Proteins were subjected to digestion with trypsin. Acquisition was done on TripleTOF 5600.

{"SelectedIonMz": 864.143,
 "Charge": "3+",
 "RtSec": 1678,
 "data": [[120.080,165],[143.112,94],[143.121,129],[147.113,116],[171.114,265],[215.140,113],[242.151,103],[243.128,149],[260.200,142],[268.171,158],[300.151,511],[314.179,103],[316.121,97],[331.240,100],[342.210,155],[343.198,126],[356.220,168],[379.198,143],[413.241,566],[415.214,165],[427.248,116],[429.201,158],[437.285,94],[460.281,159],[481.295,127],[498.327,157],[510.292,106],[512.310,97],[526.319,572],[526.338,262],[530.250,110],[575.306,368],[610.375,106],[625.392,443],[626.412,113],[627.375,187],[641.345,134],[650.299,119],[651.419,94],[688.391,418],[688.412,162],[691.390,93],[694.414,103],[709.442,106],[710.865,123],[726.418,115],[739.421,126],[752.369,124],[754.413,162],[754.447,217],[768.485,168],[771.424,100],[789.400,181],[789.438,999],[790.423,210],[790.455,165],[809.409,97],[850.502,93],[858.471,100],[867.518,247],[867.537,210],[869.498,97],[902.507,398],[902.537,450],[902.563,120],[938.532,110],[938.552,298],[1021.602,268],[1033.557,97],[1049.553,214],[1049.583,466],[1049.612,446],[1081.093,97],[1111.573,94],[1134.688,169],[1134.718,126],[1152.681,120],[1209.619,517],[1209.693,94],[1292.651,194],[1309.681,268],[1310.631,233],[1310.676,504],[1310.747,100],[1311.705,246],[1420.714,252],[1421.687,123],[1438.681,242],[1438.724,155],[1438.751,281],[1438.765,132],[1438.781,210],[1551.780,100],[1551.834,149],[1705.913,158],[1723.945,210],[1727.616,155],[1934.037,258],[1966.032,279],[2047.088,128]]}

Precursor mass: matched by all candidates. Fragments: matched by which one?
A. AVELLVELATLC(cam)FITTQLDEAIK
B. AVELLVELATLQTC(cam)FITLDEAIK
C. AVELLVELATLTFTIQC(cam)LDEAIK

(B)
The matched b and y ions number 18 for A, 23 for B and 18 for C.

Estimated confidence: 0.99
Peak labels: 120.080 -> F immonium, 143.121 -> a2, 147.113 -> y1, 171.114 -> b2, 215.140 -> internal TL, 242.151 -> internal LQ, 260.200 -> y2, 300.151 -> b3, 331.240 -> y3, 343.198 -> internal TLQ, 356.220 -> internal ELL, 413.241 -> b4, 429.201 -> internal LDEA, 460.281 -> y4, 498.327 -> a5, 526.319 -> b5, 575.306 -> y5, 625.392 -> b6, 688.391 -> y6, 710.865 -> y12-H2O²⁺, 754.447 -> b7, 771.424 -> y7-H2O, 789.438 -> y7, 858.471 -> precursor-NH3³⁺, 867.518 -> b8, 902.507 -> y8, 938.552 -> b9, 1021.602 -> b10-H2O, 1049.583 -> y9, 1081.093 -> y19-NH3²⁺, 1134.688 -> b11-H2O, 1152.681 -> b11, 1209.619 -> y10, 1292.651 -> y11-H2O, 1310.676 -> y11, 1420.714 -> y12-H2O, 1421.687 -> y12-NH3, 1438.724 -> y12, 1551.834 -> y13, 1705.913 -> y15-H2O, 1966.032 -> y17, 2047.088 -> y18-H2O